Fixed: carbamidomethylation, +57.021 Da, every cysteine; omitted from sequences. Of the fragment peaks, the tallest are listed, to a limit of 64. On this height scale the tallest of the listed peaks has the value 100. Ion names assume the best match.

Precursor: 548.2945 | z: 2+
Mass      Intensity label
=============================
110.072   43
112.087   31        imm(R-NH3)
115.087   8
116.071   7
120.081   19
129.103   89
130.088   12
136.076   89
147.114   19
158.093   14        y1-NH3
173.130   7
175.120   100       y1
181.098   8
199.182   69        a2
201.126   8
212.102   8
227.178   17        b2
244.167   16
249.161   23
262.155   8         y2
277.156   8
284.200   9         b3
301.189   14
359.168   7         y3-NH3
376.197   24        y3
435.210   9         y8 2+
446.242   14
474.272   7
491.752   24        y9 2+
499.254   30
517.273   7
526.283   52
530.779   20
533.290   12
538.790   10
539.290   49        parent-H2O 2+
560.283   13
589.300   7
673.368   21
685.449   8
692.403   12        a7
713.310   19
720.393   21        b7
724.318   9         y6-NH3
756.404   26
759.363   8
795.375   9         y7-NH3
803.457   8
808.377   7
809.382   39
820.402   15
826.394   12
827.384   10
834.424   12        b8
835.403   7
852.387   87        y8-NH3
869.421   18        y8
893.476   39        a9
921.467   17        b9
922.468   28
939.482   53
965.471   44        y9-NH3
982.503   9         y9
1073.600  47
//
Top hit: ILGATIENSR with a sodium ion in place of a proton (+21.982 Da) (unlocalised) (fairly confident, 90%)
From protein: Keratin, type I cytoskeletal 19 (KRT19, P08727); Location: 141-150; Taxon: Homo sapiens

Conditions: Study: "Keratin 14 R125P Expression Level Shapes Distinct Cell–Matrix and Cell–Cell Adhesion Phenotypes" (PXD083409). Organism(s): Homo sapiens. Sample conditions: material: integrin adhesion complexes from keratinocytes; time: 72 h culture; extract: DTBP-crosslinked integrin adhesion complex isolation, in-gel trypsin digestion. Digested with trypsin. The mass spectrometer used for acquisition was Q Exactive HF.